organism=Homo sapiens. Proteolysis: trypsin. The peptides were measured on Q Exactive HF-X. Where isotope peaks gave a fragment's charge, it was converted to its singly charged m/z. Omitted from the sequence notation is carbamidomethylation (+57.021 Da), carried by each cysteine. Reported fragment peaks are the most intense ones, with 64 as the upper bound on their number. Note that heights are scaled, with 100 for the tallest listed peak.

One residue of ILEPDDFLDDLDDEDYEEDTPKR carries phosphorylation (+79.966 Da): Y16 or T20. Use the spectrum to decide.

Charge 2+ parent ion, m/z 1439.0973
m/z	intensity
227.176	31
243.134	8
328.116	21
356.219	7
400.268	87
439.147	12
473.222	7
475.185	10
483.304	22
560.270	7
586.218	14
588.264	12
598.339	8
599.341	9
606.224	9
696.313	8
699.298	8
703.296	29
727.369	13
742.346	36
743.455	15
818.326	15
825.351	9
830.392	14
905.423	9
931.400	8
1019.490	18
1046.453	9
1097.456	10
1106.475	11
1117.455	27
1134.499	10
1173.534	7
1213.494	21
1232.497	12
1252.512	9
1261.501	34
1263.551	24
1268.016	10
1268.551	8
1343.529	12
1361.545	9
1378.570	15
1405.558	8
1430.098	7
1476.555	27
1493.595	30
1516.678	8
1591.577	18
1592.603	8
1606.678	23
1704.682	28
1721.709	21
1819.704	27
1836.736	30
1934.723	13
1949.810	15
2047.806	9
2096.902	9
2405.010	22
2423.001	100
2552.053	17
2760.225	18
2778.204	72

Judged by y5 at 696.313 and y6 at 825.351, the fit is to T20 and not to Y16. The position is T20, as in ILEPDDFLDDLDDEDYEEDT(ph)PKR.

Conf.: 99%
Fragment ions: y3 (400.268); y20 2+ (1261.501); b2 (227.176); y12-H3PO4 (1493.595); y15-H3PO4 (1836.736); internal PDDFLD (703.296); y13 (1704.682); y8 (1117.455); y14 (1819.704); y11 (1476.555); y10-H3PO4 (1263.551); y13-H3PO4 (1606.678); y4-H3PO4 (483.304); internal PDD (328.116); y14-H3PO4 (1721.709); y8-H3PO4 (1019.490); y12 (1591.577); y16-H3PO4 (1949.810); y11-H3PO4 (1378.570); b7 (830.392); y15 (1934.723); y6-H3PO4 (727.369); internal PDDFL (588.264); y9 (1232.497); y10-H2O (1343.529); y18-H3PO4 2+ (1106.475); internal PDDF (475.185); y9-H3PO4 (1134.499); y10 (1361.545); y6 (825.351); y16 (2047.806); y17-H3PO4 (2096.902); y5-H3PO4 (598.339); internal LE (243.134); y5 (696.313); b13 (1516.678); b3 (356.219); parent-H2O 2+ (1430.098); b10 (1173.534)